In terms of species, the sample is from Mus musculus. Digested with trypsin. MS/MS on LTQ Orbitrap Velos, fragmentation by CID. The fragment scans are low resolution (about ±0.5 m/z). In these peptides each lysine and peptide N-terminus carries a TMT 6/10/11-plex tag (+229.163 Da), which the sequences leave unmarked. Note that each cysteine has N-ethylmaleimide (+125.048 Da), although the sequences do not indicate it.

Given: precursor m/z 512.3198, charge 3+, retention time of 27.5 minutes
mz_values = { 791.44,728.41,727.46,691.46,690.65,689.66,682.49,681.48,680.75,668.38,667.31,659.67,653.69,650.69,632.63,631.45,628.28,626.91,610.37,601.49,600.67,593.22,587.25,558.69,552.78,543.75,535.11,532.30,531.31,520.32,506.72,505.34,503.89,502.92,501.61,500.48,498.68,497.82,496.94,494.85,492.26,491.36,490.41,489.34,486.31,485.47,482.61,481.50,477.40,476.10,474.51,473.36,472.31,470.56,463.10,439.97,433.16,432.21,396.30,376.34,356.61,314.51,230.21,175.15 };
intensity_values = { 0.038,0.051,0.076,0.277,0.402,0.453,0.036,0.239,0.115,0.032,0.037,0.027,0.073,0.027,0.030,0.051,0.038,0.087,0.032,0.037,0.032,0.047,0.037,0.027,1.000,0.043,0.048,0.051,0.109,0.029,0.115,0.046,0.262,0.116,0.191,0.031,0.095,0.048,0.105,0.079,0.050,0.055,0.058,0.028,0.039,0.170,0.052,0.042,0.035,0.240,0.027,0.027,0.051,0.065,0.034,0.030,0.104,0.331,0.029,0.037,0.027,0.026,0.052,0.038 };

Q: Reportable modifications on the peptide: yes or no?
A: No, none to report.

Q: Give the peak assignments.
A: y1 = 175.15; b2 = 432.21; b2 iso1 = 433.16; prec-H2O+++ = 506.72; b3 = 531.31; y7++ = 552.78; b4 = 628.28; b8++ = 680.75; b5 = 727.46

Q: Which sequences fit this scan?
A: SDVPVYLKR
Reliability: 99%

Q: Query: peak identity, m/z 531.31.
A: m/z 531.31 is due to b3, that is, the first 3 residues (SDV), charge 1+.

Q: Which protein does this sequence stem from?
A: Centrosomal protein of 170 kDa (Cep170, Q6A065), residues 358 to 366.

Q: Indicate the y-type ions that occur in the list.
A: y1 and y7.